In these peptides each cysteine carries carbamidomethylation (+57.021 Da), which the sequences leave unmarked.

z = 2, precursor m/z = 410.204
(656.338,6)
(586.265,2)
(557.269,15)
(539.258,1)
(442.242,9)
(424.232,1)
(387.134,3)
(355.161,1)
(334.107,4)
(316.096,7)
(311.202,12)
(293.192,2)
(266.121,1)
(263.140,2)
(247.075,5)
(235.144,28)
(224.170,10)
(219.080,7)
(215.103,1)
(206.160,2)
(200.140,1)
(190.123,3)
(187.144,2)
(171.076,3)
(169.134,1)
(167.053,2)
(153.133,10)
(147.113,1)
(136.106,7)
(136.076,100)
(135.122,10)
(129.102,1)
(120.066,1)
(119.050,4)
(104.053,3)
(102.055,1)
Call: YVDMSAK[+6.0201] (99%)
Chemical formula: C29[13C]6H56N8O12S
Matched intensity: 89%
Cleavages seen: 6 of 6
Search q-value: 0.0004
Source protein: ATP synthase peripheral stalk subunit OSCP, mitochondrial (Atp5po, Q9DB20)
Position in protein: 193-199
Protein's organism: Mus musculus
Order taken from the database: none
Identified fragments: 153.133 -> y1; 224.170 -> y2; 311.202 -> y3; 442.242 -> y4; 557.269 -> y5; 656.338 -> y6; 263.140 -> b2; 135.122 -> y1-18; 136.106 -> y1-17; 206.160 -> y2-18; 293.192 -> y3-18; 424.232 -> y4-18; 539.258 -> y5-18; 235.144 -> a2; 215.103 -> VD internal; 219.080 -> MS internal; 247.075 -> DM internal; 316.096 -> DMS-18 internal; 334.107 -> DMS internal; 104.053 -> imm. M; 136.076 -> imm. Y

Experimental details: The material is from Mus musculus. Sample details: treatment: germ-free. Digested with trypsin. Fragmentation mode: HCD.